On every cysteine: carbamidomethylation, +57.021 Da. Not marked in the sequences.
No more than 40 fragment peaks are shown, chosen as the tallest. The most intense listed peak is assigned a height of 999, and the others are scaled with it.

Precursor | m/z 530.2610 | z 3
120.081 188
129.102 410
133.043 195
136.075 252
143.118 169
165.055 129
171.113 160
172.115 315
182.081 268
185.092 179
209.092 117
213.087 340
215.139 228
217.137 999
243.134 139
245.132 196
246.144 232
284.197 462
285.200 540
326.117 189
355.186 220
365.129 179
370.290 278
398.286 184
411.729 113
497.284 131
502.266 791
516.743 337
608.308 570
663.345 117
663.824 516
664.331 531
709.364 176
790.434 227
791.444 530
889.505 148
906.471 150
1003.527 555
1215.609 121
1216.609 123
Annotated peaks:
  136.075 imm Y
  182.081 y1
  185.092 internal-PD-CO
  213.087 internal-PD
  215.139 internal-LE-CO
  217.137 a2
  243.134 internal-LE
  245.132 b2
  497.284 internal-PDKR
  502.266 y8^2+
  608.308 y10^2+
  663.345 y5
  663.824 y11-H2O^2+
  664.331 y11-H2O^2+ 13C
  709.364 internal-PDPDKR
  791.444 y6
  906.471 y7
  1003.527 y8
  1215.609 y10
  1216.609 y10 13C
Possible peptides:
* MLEPDPDKRPDIY (99%)
Modified residues: none | Share of listed intensity explained: 59% | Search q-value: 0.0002 | Protein: AP2-associated protein kinase 1 (AAK1, Q2M2I8) | Residues: 293-305 | Precursor neutral mass: 1587.761 Da

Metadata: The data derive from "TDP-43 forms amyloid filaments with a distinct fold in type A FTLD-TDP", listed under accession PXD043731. The biological source of the sample is Homo sapiens. Protease for the digest: chymotrypsin. Recorded with HCD fragmentation (instrument: Orbitrap Eclipse).